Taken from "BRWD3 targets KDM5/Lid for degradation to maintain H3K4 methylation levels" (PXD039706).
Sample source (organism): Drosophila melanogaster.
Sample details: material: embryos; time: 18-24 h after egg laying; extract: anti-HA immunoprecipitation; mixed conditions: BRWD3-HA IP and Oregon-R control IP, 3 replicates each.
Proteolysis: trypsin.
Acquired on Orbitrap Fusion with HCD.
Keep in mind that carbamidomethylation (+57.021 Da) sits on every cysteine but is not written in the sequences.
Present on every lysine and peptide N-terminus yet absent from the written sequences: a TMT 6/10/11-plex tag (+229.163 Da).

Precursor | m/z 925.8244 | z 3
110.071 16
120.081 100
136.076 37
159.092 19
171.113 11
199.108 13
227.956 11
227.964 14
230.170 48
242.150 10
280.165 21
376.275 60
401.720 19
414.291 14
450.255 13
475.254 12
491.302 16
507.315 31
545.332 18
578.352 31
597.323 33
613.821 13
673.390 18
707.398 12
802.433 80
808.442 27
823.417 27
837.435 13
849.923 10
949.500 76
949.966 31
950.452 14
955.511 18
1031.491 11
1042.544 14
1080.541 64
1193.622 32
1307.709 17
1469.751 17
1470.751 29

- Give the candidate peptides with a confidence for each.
  - LAMQEFMILPTGATSFTEAMK | secure

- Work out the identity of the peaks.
  y(1)+: 376.28
y(2)+: 507.32
y(3)+: 578.35
y(4)+: 707.40
y(5)+: 808.44
y(6)+: 955.51
y(7)+: 1042.54
y(12)+: 1469.75
b(2)+: 414.29
b(3)+: 545.33
b(4)+: 673.39
b(5)+: 802.43
b(6)+: 949.50
b(7)+: 1080.54
b(8)+: 1193.62
internal PT-CO: 171.11
internal PT: 199.11
imm. F: 120.08
cleaved tag: 230.17
y(12)+ isotope: 1470.75